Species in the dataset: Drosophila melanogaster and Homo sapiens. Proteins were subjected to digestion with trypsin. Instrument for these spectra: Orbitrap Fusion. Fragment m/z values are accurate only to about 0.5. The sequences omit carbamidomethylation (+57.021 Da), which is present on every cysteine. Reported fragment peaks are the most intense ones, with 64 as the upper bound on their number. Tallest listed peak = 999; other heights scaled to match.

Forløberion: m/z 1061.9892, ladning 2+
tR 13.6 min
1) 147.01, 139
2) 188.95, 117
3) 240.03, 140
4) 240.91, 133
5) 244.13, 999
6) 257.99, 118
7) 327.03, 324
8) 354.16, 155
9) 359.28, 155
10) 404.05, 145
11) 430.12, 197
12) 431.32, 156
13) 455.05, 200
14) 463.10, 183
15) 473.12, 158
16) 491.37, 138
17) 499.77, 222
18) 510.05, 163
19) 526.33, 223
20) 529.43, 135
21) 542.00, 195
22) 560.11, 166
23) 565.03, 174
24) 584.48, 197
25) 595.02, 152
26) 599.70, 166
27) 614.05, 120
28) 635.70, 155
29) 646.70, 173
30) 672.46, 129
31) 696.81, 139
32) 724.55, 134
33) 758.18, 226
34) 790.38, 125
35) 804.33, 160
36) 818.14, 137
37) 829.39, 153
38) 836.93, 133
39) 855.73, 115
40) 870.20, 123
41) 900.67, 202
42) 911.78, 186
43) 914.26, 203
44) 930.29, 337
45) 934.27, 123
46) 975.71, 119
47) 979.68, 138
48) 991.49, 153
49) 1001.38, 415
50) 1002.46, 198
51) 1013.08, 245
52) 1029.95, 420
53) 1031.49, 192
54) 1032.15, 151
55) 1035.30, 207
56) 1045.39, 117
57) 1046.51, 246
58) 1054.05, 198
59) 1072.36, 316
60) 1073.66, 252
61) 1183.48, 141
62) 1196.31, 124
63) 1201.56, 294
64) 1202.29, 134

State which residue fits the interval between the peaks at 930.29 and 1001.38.
The spacing comes out at 71.09. That corresponds to alanine (A), residue mass 71.04.

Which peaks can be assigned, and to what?
* 244.13 = y2
* 1001.38 = y10
* 930.29 = y9
* 1072.36 = y11
* 1201.56 = y12
* 1002.46 = y10 isotope
* 430.12 = y4
* 560.11 = b6-H2O
* 359.28 = y3
* 829.39 = y8
* 1183.48 = y12-H2O
* 147.01 = y1
* 529.43 = y5
* 257.99 = b3-H2O
* 188.95 = b2

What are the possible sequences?
STSSSQQSEEAATTQAVADPK (prob. 99%)

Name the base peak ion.
For m/z 244.13, the assignment is y2: the last 2 residues (PK), charge 1+.